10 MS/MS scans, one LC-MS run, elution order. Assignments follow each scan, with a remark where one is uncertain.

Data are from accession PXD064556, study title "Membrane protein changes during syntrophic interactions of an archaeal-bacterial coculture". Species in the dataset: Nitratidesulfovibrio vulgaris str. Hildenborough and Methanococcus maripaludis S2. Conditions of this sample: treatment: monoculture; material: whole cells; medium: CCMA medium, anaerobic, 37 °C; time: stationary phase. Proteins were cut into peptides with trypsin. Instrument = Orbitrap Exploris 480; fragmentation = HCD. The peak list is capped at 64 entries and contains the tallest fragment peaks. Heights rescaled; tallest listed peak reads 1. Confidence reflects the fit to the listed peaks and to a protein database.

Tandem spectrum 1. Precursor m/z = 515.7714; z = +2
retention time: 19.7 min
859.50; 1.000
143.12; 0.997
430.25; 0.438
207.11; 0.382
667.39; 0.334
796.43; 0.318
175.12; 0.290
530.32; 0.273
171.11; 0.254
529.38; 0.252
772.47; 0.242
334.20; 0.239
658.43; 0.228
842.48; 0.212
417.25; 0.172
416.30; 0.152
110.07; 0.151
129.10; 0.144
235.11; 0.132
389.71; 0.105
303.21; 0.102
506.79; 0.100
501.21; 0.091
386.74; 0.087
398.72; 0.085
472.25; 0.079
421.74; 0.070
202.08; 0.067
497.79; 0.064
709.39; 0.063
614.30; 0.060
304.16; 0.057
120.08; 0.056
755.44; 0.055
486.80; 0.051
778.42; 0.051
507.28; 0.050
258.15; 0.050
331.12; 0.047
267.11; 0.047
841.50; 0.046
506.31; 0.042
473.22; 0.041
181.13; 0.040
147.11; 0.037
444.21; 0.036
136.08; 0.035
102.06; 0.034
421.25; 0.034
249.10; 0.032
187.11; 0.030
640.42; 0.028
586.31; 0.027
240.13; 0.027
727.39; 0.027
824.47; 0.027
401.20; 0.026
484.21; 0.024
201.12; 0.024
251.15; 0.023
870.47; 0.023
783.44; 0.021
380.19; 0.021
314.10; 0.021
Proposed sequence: SFEHLIER, 0.99
Calculated mass: 1029.5243 Da | Precursor error: +3.8 ppm | Protein match: O-phospho-L-seryl-tRNA:Cys-tRNA synthase (MMP1240, Q6LXV6) | Stretches of unproven order: none
Peak assignments: Imm-E at 102.06 | Imm-H at 110.07 | Imm-F at 120.08 | y1 at 175.12 | a2 at 207.11 | b2 at 235.11 | y2 at 304.16 | y5²⁺ at 334.20 | internal EHL at 380.19 | y6-H2O²⁺ at 389.71 | y6²⁺ at 398.72 | y3 at 417.25 | y7²⁺ at 472.25 | a4 at 473.22 | b4 at 501.21 | b5 at 614.30 | y5 at 667.39 | b6 at 727.39 | y6-H2O at 778.42 | y6 at 796.43

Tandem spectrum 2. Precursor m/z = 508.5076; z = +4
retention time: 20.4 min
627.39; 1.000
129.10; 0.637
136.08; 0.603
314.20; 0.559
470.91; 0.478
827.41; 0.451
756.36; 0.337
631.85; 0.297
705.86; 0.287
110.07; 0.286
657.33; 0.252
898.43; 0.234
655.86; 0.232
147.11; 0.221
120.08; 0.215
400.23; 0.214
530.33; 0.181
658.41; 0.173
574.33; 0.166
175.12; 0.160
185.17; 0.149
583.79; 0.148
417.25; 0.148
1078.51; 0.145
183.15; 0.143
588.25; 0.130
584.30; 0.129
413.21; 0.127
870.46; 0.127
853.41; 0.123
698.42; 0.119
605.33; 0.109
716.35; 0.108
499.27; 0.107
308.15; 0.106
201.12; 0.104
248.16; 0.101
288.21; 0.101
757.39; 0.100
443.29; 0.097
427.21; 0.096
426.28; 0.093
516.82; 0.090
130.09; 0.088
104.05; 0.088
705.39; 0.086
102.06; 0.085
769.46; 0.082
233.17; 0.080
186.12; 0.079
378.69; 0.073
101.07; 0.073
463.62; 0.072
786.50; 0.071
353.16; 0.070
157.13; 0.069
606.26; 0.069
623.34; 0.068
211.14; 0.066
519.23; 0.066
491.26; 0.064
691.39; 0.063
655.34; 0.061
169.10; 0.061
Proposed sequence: HH(ox)IDSYDDFVKNKIQR, 0.35; or H(ox)HIDSYDDFVKNKIQR, 0.35
Peak assignments under the best match: Imm-Q at 101.07 | Imm-H at 110.07 | Imm-F at 120.08 | Imm-Y at 136.08 | y1 at 175.12 | y7²⁺ at 443.29 | y8²⁺ at 516.82 | b4 at 519.23 | y9²⁺ at 574.33 | b5-H2O at 588.25 | b5 at 606.26 | y10-NH3²⁺ at 623.34 | y10²⁺ at 631.85 | y5 at 658.41 | y6 at 786.50

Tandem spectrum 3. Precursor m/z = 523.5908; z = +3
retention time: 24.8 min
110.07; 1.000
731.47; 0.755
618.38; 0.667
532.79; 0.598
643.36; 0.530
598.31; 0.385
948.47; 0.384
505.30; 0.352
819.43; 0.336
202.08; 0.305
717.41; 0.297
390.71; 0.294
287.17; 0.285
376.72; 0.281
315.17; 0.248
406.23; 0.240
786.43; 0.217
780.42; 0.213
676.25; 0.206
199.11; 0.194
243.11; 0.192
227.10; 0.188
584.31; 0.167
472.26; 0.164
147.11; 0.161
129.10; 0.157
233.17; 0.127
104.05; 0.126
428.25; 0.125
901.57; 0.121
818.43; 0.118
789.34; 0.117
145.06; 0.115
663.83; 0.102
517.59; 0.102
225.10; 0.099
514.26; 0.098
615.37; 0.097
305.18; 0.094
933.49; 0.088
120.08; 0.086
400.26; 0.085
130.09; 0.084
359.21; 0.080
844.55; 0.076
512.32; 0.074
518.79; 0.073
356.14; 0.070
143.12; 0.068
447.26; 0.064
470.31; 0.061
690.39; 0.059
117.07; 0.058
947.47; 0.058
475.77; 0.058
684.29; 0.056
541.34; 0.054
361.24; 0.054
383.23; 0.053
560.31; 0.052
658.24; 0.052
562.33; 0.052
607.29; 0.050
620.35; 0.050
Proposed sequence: LRELMHLGNMMHS, 0.99
Calculated mass: 1567.7422 Da | Precursor error: +5.4 ppm | Protein match: F420-non-reducing hydrogenase subunit alpha (vhuA, Q6LWL5) | Stretches of unproven order: L1-L4, H12-S13
Peak assignments: Imm-M at 104.05 | Imm-H at 110.07 | y2-H2O at 225.10 | y2 at 243.11 | b6²⁺ at 390.71 | b7²⁺ at 447.26 | b8²⁺ at 475.77 | b4 at 512.32 | parent-H2O³⁺ at 517.59 | b9²⁺ at 532.79 | b10²⁺ at 598.31 | a5 at 615.37 | b5 at 643.36 | y6-H2O at 658.24 | b11²⁺ at 663.83 | y6 at 676.25 | b6 at 780.42 | y7 at 789.34

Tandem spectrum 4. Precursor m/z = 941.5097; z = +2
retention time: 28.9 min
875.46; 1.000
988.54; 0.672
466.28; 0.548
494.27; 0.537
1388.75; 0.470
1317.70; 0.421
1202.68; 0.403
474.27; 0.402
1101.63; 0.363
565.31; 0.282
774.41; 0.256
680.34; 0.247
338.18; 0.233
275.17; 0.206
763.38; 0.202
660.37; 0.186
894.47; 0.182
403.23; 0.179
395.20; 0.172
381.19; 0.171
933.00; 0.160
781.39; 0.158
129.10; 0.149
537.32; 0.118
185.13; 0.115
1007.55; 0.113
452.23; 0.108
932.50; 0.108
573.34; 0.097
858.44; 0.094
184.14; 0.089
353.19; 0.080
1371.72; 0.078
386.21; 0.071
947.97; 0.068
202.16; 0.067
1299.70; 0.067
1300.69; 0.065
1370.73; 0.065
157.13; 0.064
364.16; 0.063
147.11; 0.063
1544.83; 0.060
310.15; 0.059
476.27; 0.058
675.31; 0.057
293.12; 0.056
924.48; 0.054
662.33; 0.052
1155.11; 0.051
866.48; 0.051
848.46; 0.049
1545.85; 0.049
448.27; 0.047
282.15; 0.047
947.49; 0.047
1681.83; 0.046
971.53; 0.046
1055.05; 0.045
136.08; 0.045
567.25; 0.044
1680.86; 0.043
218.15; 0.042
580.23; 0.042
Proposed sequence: IAH(ox)GVADTLITNSVAQGAK, 0.90
Calculated mass: 1880.9956 Da | Precursor error: +4.9 ppm | Protein match: Flavoprotein related protein (MMP1167, Q6LY26) | Stretches of unproven order: I1-A2
Peak assignments: y1-H2O at 129.10 | y1 at 147.11 | a2 at 157.13 | b2 at 185.13 | y2 at 218.15 | y3 at 275.17 | internal H(ox)GV at 310.15 | b3 at 338.18 | internal AH(ox)GV at 381.19 | y4-NH3 at 386.21 | b4 at 395.20 | y4 at 403.23 | a5 at 466.28 | y5 at 474.27 | b5-H2O at 476.27 | b5 at 494.27 | a6 at 537.32 | b6 at 565.31 | y6 at 573.34 | y7 at 660.37 | b7-H2O at 662.33 | b7 at 680.34 | b8-H2O at 763.38 | y8 at 774.41 | b8 at 781.39 | y9-NH3 at 858.44 | a9 at 866.48 | y9 at 875.46 | b9 at 894.47 | parent-H2O²⁺ at 932.50 | parent-NH3²⁺ at 933.00 | y10-NH3 at 971.53 | y10 at 988.54 | b10 at 1007.55 | y11 at 1101.63 | y12 at 1202.68 | y13-H2O at 1299.70 | y13-NH3 at 1300.69 | y13 at 1317.70 | y14-H2O at 1370.73 | y14-NH3 at 1371.72 | y14 at 1388.75 | y16 at 1544.83 | y17-NH3 at 1680.86

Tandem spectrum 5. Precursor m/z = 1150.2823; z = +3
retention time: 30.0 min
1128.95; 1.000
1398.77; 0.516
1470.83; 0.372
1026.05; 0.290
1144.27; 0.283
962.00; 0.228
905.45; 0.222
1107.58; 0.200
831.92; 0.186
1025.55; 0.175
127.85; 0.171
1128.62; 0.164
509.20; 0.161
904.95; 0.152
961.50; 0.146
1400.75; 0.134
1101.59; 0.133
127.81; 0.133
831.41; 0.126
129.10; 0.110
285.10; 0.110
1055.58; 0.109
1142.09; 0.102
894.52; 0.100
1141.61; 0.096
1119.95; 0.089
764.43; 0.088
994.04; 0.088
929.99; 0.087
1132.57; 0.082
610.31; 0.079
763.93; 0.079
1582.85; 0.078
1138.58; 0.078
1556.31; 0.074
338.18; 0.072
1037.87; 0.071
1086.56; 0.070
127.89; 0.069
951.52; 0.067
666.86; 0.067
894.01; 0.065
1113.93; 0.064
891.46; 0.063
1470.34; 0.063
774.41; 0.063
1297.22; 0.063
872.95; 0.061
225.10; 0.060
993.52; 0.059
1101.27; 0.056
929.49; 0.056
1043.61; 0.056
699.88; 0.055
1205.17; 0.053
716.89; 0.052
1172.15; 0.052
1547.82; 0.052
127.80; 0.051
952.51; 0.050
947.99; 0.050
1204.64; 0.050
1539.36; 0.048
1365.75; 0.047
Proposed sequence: M(ox)HSHPLHHLLIVDDFLKPEEAGTLRVEGIK at M+1, 0.45; or MH(ox)SHPLHHLLIVDDFLKPEEAGTLRVEGIK at M+1, 0.35; or M(ox)HSHPLHHLLIVDDFLKPEEAGTLRVDAIK at M+1, 0.10
Peak assignments under the best match: y1-H2O at 129.10 | b2 at 285.10 | b4 at 509.20 | b10²⁺ at 610.31 | b11²⁺ at 666.86 | y13²⁺ at 699.88 | y14²⁺ at 763.93 | y14²⁺ iso1 at 764.43 | b14²⁺ at 831.41 | b14²⁺ iso1 at 831.92 | y16²⁺ at 894.01 | y16²⁺ iso1 at 894.52 | b15²⁺ at 904.95 | b15²⁺ iso1 at 905.45 | y17²⁺ at 951.52 | b16²⁺ at 961.50 | b16²⁺ iso1 at 962.00 | b17²⁺ at 1025.55 | b17²⁺ iso1 at 1026.05 | y10 at 1043.61 | parent-CH4SO³⁺ at 1128.62 | parent-CH4SO³⁺ iso1 at 1128.95 | b19²⁺ at 1138.58 | parent-NH3³⁺ at 1144.27 | y13 at 1398.77 | y26²⁺ at 1470.34

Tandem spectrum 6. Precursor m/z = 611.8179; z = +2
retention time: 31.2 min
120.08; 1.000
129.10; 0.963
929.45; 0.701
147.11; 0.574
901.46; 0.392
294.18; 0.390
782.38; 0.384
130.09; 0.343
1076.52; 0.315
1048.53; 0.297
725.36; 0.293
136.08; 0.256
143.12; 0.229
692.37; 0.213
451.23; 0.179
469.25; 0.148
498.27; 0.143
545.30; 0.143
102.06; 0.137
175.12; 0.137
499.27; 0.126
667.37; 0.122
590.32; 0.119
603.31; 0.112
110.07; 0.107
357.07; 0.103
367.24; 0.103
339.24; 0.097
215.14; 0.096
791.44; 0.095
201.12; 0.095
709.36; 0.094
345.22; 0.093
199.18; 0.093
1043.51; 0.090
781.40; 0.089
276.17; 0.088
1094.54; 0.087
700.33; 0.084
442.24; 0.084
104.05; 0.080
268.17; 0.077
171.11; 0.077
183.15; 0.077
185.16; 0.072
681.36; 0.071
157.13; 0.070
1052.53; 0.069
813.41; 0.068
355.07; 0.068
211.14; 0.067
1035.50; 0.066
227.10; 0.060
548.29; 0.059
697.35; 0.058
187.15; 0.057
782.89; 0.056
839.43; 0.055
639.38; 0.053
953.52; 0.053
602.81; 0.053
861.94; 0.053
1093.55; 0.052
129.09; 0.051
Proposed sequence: GIDRGPEGFFK, 0.99
Calculated mass: 1221.6142 Da | Precursor error: +5.7 ppm | Protein match: H(2)/formate:CoB-CoM heterodisulfide,ferredoxin reductase subunit A (hdrA, Q6LWL2) | Stretches of unproven order: G1-I2, P6-E7
Peak assignments: Imm-E at 102.06 | Imm-F at 120.08 | y1-H2O at 129.10 | y1-NH3 at 130.09 | a2 at 143.12 | y1 at 147.11 | b2 at 171.11 | internal PE at 227.10 | y2-H2O at 276.17 | y2 at 294.18 | b4 at 442.24 | y8²⁺ at 469.25 | y4 at 498.27 | b5 at 499.27 | parent-H2O²⁺ at 602.81 | parent-NH3²⁺ at 603.31 | b7 at 725.36 | y7 at 781.40 | b8 at 782.38 | a9 at 901.46 | b9 at 929.45 | y9-NH3 at 1035.50 | a10 at 1048.53 | y9 at 1052.53 | b10 at 1076.52

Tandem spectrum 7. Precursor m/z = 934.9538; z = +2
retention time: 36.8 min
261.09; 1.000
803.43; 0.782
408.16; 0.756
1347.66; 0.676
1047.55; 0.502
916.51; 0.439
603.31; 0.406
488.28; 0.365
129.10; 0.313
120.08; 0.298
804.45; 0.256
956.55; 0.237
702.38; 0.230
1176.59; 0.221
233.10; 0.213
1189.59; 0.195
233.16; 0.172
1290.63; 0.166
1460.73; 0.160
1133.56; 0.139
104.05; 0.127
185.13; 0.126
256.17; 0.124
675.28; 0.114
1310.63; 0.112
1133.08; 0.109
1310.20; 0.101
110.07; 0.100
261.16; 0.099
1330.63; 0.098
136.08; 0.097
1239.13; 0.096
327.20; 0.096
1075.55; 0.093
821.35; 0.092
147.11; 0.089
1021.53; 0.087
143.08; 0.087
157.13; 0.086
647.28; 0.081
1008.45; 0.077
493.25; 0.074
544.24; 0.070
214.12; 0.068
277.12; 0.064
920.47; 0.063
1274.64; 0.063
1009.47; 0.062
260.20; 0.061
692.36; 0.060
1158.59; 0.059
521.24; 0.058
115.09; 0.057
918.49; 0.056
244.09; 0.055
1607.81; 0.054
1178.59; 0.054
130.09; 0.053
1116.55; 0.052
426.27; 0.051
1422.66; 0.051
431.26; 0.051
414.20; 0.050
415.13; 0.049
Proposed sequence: MEFLGNEMITVDGGNLK at M+1, 0.99
Calculated mass: 1866.8856 Da | Protein match: Diaminopimelate decarboxylase (lysA, Q6LXZ3) | Stretches of unproven order: M1-E2, G14-N15
Peak assignments: Imm-M at 104.05 | Imm-F at 120.08 | y1-H2O at 129.10 | y1-NH3 at 130.09 | y1 at 147.11 | a2 at 233.10 | internal FL-CO at 233.16 | internal NE at 244.09 | y2 at 260.20 | b2 at 261.09 | internal FL at 261.16 | internal EF at 277.12 | b3 at 408.16 | internal LGNE at 414.20 | y4 at 431.26 | y5 at 488.28 | a4 at 493.25 | b4 at 521.24 | y6 at 603.31 | b6-NH3 at 675.28 | y7 at 702.38 | y8 at 803.43 | b7 at 821.35 | y9 at 916.51 | y10 at 1047.55 | y11-H2O at 1158.59 | y11 at 1176.59 | y12 at 1290.63 | y13-NH3 at 1330.63 | y13 at 1347.66 | y14 at 1460.73 | y15 at 1607.81

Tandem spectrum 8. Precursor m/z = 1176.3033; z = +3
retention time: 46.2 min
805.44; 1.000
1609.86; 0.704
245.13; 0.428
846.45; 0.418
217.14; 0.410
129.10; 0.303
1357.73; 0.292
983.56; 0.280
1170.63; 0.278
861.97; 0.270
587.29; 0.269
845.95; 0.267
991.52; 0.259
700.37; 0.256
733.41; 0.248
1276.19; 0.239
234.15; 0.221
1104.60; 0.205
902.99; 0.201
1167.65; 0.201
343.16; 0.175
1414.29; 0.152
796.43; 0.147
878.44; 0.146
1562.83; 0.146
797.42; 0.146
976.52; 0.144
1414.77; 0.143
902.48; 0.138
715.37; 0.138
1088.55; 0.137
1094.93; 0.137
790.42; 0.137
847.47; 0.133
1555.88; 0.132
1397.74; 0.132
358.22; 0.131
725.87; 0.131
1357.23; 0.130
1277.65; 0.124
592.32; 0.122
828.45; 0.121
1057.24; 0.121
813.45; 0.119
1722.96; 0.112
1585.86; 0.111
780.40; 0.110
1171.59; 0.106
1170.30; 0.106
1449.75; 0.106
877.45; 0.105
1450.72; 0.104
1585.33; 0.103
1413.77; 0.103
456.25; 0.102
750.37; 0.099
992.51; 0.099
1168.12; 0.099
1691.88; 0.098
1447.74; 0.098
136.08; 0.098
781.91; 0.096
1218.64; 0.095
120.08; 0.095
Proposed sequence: MIINDLLYSEKEIQILPSGNSAIHIASEIVSK at M+1, 0.85
Calculated mass: 3524.8800 Da | Protein match: Conserved hypothetical archaeal protein (MMP1713, Q6LWJ6) | Stretches of unproven order: M1-I2, N4-D5, S9-E12, P17-S21, A22-I23, H24-I25, A26-V30, S31-K32
Peak assignments: y1-H2O at 129.10 | Imm-Y at 136.08 | a2 at 217.14 | y2 at 234.15 | b2 at 245.13 | internal IND at 343.16 | b3 at 358.22 | internal IIND at 456.25 | b5 at 587.29 | b6 at 700.37 | y7 at 733.41 | b13²⁺ at 781.91 | b7-NH3 at 796.43 | y16²⁺ at 805.44 | b7 at 813.45 | b14²⁺ at 845.95 | b14²⁺ iso1 at 846.45 | y17²⁺ at 861.97 | b15²⁺ at 902.48 | b15²⁺ iso1 at 902.99 | b8 at 976.52 | y9 at 983.56 | y11 at 1167.65 | parent-NH3³⁺ at 1170.30 | parent-NH3³⁺ iso1 at 1170.63 | b21-NH3²⁺ at 1171.59 | y25²⁺ at 1357.23 | y25²⁺ iso1 at 1357.73 | y26²⁺ at 1413.77 | b12 at 1449.75 | b13 at 1562.83 | y16 at 1609.86 | y17 at 1722.96

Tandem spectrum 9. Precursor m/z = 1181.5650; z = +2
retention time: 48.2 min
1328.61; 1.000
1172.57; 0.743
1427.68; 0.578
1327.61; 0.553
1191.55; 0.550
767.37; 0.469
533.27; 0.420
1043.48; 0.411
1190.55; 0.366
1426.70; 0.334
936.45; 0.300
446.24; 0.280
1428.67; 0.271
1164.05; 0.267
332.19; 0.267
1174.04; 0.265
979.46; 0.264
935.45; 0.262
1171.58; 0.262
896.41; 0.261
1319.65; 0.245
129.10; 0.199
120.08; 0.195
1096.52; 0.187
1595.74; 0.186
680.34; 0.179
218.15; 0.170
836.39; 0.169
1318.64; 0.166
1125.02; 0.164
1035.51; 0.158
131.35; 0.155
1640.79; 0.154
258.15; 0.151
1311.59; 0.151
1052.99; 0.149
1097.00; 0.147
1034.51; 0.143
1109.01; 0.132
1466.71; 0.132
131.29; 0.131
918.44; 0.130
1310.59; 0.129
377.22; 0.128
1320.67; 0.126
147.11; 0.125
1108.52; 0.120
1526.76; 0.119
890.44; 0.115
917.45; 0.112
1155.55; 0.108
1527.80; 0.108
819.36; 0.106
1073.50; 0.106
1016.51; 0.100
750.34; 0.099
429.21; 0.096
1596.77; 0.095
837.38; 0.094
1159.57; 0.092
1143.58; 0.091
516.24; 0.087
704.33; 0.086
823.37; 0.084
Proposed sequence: IGSFSTEN(deam)VVHFFESFSNNAK, 0.45; or IGSFSTENVVHFFESFSNNAK at M+1, 0.40
Protein match: Imidazoleglycerol-phosphate dehydratase (hisB, P60888)
Peak assignments under the best match: Imm-F at 120.08 | y1-H2O at 129.10 | y1 at 147.11 | y2 at 218.15 | b3 at 258.15 | y3 at 332.19 | y4-NH3 at 429.21 | y4 at 446.24 | y5-NH3 at 516.24 | y5 at 533.27 | y6 at 680.34 | b7-H2O at 704.33 | y7-NH3 at 750.34 | y7 at 767.37 | b8-H2O at 819.36 | y8 at 896.41 | b9-H2O at 918.44 | y17²⁺ at 979.46 | b10 at 1035.51 | y9 at 1043.48 | y18²⁺ at 1052.99 | y19²⁺ at 1096.52 | b20²⁺ at 1108.52 | y20²⁺ at 1125.02 | b11-NH3 at 1155.55 | b11 at 1172.57 | y10 at 1190.55 | y11-NH3 at 1310.59 | y11-NH3 iso1 at 1311.59 | b12 at 1319.65 | y11 at 1327.61 | y12 at 1426.70 | b13 at 1466.71 | b14 at 1595.74 | y14 at 1640.79

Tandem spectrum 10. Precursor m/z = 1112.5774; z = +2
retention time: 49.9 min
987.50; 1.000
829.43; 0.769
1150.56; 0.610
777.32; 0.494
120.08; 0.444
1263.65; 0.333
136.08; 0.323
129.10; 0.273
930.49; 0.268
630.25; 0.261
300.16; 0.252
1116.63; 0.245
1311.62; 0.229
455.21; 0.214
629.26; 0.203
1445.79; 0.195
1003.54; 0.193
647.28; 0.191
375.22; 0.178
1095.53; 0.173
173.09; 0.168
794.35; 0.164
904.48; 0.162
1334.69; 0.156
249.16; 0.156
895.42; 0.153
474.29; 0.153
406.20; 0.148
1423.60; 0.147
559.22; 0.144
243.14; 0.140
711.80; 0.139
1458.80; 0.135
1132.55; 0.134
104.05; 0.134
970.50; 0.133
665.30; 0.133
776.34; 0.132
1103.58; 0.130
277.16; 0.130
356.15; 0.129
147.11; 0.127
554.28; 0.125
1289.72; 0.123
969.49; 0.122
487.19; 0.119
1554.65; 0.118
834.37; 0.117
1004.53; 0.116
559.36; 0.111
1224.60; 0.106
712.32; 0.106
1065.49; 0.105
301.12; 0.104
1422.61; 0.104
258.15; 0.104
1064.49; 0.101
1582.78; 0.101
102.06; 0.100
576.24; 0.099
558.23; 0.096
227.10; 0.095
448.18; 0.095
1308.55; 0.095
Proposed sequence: YLEMGAIDTLIVTEDIGITR at M+1, 0.90
Calculated mass: 2222.1504 Da | Protein match: Peptide chain release factor subunit 1 (prf1, P61731) | Stretches of unproven order: Y1-L2, M4-A6, D8-L10, T13-D15, I16-R20
Peak assignments: Imm-E at 102.06 | Imm-M at 104.05 | Imm-Y at 136.08 | a2 at 249.16 | b2 at 277.16 | b3 at 406.20 | y5 at 559.36 | b6-H2O at 647.28 | b6 at 665.30 | y8 at 904.48 | y9 at 1003.54 | parent-NH3²⁺ at 1103.58 | y10 at 1116.63 | y13 at 1445.79